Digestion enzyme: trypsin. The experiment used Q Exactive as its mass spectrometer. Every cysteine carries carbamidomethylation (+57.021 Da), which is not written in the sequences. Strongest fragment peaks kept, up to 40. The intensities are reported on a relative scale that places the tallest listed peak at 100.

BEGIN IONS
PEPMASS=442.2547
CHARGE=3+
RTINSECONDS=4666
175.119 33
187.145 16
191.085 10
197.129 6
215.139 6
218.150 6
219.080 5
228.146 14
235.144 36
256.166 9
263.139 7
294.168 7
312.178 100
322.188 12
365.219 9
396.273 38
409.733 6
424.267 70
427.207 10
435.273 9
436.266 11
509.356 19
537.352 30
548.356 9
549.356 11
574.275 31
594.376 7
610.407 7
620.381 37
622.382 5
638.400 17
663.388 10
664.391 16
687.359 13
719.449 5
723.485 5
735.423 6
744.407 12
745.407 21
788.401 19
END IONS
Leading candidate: RAPVITIFDHR [confident, 99%]
Modified residues: none
Chemical formula: C60H97N19O15
Monoisotopic mass: 1323.7412 Da
Error: +0.8 ppm
Matched intensity: 62%
Bond coverage: 8 of 10
Peptide ends: one end was not made by the enzyme
Order not shown by the fragments: R1-A2, P3-V4
Fragment annotation:
175.119  y1
187.145  IT-CO internal
197.129  PV internal
215.139  IT internal
228.146  b2
294.168  y2-H2O
312.178  y2
396.273  a4
424.267  b4
427.207  y3
509.356  a5
537.352  b5
574.275  y4
610.407  a6
638.400  b6
687.359  y5
788.401  y6